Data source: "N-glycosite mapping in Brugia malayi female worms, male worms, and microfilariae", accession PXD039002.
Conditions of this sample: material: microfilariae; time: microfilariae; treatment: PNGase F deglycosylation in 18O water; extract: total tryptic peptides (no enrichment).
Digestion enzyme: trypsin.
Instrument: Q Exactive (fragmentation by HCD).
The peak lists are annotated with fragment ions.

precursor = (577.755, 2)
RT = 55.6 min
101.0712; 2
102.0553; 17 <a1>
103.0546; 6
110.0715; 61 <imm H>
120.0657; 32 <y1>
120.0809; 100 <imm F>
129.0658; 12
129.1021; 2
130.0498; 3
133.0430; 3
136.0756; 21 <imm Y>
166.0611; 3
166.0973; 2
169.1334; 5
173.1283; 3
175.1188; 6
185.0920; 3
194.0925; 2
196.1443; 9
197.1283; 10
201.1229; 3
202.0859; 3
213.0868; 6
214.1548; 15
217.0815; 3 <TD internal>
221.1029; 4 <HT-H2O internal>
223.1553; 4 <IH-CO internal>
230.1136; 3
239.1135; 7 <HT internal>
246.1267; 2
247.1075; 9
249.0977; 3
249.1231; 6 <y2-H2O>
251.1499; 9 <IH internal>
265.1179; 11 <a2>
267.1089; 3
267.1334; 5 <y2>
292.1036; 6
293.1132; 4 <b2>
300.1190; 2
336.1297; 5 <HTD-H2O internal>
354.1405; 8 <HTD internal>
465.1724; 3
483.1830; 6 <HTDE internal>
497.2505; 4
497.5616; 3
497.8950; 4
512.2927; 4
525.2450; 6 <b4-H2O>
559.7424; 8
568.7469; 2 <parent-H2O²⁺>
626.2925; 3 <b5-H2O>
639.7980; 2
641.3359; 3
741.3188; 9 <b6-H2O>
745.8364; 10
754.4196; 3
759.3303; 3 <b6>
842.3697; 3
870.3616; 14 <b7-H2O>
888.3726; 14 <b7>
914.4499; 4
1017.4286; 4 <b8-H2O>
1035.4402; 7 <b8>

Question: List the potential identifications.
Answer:
1. EYIHTDEFT (confident)
Another precursor seems to contribute: QIPDSNYC[Carbamidomethyl]IEHLSR, charge 3, m/z 577.94; its peaks: y1 (175.12), y4 (512.29), y5 (641.34), y6 (754.42), y7 (914.45)